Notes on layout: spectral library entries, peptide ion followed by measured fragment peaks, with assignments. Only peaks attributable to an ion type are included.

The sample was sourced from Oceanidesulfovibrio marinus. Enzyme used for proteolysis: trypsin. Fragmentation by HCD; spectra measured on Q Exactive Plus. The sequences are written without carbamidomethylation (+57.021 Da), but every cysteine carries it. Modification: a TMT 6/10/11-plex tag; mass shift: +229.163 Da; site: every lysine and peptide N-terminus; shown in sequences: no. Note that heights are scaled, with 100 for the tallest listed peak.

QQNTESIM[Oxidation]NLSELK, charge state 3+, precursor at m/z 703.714
[101.071]=5.2 = immonium Q
[230.170]=28.0 = cleaved tag
[344.213]=6.9 = y4-H2O^2
[358.228]=4.1 = b1
[375.169]=9.4 = internal-IM[Oxidation]N
[376.275]=66.5 = y1
[486.287]=4.8 = b2
[489.359]=48.1 = y2
[600.329]=10.2 = b3
[600.391]=4.1 = y3-H2O
[618.402]=30.0 = y3
[701.378]=8.2 = b4
[705.434]=100.0 = y4
[818.519]=10.5 = y5
[830.420]=29.2 = b5
[899.441]=23.0 = b6-H2O
[915.537]=4.1 = y6-NH3
[917.452]=28.2 = b6
[932.561]=13.8 = y6
[1002.539]=4.5 = a7
[1012.526]=9.8 = b7-H2O
[1015.596]=3.6 = y7-CH4SO
[1030.536]=24.7 = b7
[1177.570]=4.9 = b8
Match confidence: near certain, 99%

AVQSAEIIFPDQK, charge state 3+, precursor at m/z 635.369
[101.071]=1.6 = immonium Q
[102.055]=8.0 = immonium E
[120.081]=31.0 = immonium F
[159.076]=1.6 = internal-SA
[185.092]=4.7 = internal-PD-CO
[199.179]=2.5 = internal-II-CO
[201.087]=5.8 = internal-AE
[213.087]=10.9 = internal-PD
[217.133]=2.8 = internal-FP-CO
[227.174]=2.0 = internal-II
[230.170]=14.3 = cleaved tag
[243.133]=1.5 = internal-EI
[245.127]=2.1 = internal-FP
[273.211]=1.5 = a1
[288.118]=4.4 = internal-SAE
[301.206]=2.6 = b1
[301.669]=2.6 = y3-NH3^2
[341.145]=3.1 = internal-PDQ
[349.704]=2.5 = y4-H2O^2
[350.196]=4.0 = y4-NH3^2
[358.710]=59.8 = y4^2
[376.275]=26.9 = y1
[400.275]=5.8 = b2
[423.240]=1.6 = y5-H2O^2
[432.245]=19.7 = y5^2
[486.323]=2.1 = y2-H2O
[487.307]=6.5 = y2-NH3
[504.334]=48.5 = y2
[528.334]=9.9 = b3
[597.356]=6.5 = b4-H2O
[602.334]=2.5 = y3-NH3
[615.366]=11.1 = b4
[619.361]=22.4 = y3
[658.409]=1.2 = a5
[668.392]=1.9 = b5-H2O
[686.403]=15.3 = b5
[698.404]=1.5 = y4-H2O
[716.414]=98.4 = y4
[787.454]=3.6 = a6
[815.446]=100.0 = b6
[845.472]=2.1 = y5-H2O
[863.483]=26.6 = y5
[900.535]=4.1 = a7
[928.531]=55.7 = b7
[976.565]=5.7 = y6
[1041.614]=17.3 = b8
[1188.684]=2.7 = b9
Match confidence: near certain, 99%

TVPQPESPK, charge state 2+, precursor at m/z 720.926
[226.118]=7.4 = internal-PQ
[230.170]=51.3 = cleaved tag
[303.222]=9.6 = a1
[331.217]=57.0 = b1
[358.264]=2.4 = y1-H2O
[376.275]=6.6 = y1
[393.731]=2.7 = y5^2
[402.290]=21.8 = a2
[412.275]=11.6 = b2-H2O
[430.285]=100.0 = b2
[473.328]=28.0 = y2
[506.287]=4.9 = y7^2
[555.821]=3.3 = y8^2
[560.360]=14.2 = y3
[627.402]=3.9 = a4
[655.397]=16.1 = b4
[786.455]=36.1 = y5
[881.489]=4.3 = b6
[897.488]=1.6 = y6-NH3
[914.516]=1.8 = y6
[968.527]=4.7 = b7
[1011.567]=50.7 = y7
[1110.643]=2.6 = y8
Match confidence: near certain, 99%

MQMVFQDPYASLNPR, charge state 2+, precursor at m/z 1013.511
[136.076]=27.9 = immonium Y
[175.119]=8.5 = y1
[230.170]=22.1 = cleaved tag
[255.145]=9.8 = y2-NH3
[272.172]=10.2 = y2
[333.215]=6.6 = a1
[361.210]=16.2 = b1
[369.187]=5.0 = y3-NH3
[376.149]=2.5 = internal-DPY
[386.214]=3.3 = y3
[489.269]=16.4 = b2
[586.329]=3.2 = y5
[592.314]=5.5 = a3
[620.309]=18.3 = b3
[691.382]=2.3 = a4
[719.377]=22.6 = b4
[866.445]=8.3 = b5
[917.483]=100.0 = y8
[994.507]=6.6 = b6
[1004.508]=4.3 = precursor-H2O^2
[1004.999]=7.0 = precursor-NH3^2
[1032.509]=3.8 = y9
[1109.531]=58.0 = b7
[1307.636]=10.2 = y11
[1406.707]=4.8 = y12
[1537.744]=3.9 = y13
[1665.794]=3.2 = y14
Match confidence: near certain, 99%

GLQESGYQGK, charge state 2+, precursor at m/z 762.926
[136.076]=8.3 = immonium Y
[230.170]=100.0 = cleaved tag
[259.196]=2.1 = a1
[287.191]=29.7 = b1
[359.249]=2.2 = y1-NH3
[372.280]=19.3 = a2
[376.276]=22.5 = y1
[400.275]=45.0 = b2
[433.297]=45.9 = y2
[500.340]=5.6 = a3
[528.334]=33.1 = b3
[544.330]=3.5 = y3-NH3
[561.356]=23.7 = y3
[629.381]=16.5 = a4
[657.377]=45.5 = b4
[716.417]=3.0 = a5
[724.417]=10.6 = y4
[744.412]=15.7 = b5
[753.919]=36.1 = precursor-H2O^2
[754.415]=58.1 = precursor-NH3^2
[781.442]=24.4 = y5
[783.427]=2.1 = b6-H2O
[801.432]=13.2 = b6
[850.458]=1.9 = y6-H2O
[868.473]=41.8 = y6
[936.497]=7.8 = a7
[964.495]=16.2 = b7
[997.516]=23.4 = y7
[1064.560]=3.8 = a8
[1092.552]=18.3 = b8
[1108.541]=7.3 = y8-NH3
[1125.575]=18.9 = y8
[1149.571]=7.0 = b9
[1238.663]=7.8 = y9
Match confidence: near certain, 99%

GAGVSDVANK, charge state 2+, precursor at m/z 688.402
[230.170]=100.0 = cleaved tag
[287.191]=13.7 = b1
[330.233]=5.5 = a2
[358.228]=14.1 = b2
[376.275]=41.0 = y1
[415.249]=11.3 = b3
[486.322]=8.7 = a4
[490.317]=12.8 = y2
[514.318]=22.6 = b4
[561.356]=15.4 = y3
[601.349]=9.1 = b5
[660.424]=42.8 = y4
[679.394]=15.8 = precursor-H2O^2
[679.891]=22.2 = precursor-NH3^2
[716.377]=51.6 = b6
[775.450]=6.6 = y5
[815.445]=12.6 = b7
[862.482]=18.7 = y6
[886.483]=11.1 = b8
[1000.523]=8.7 = b9
Match confidence: near certain, 99%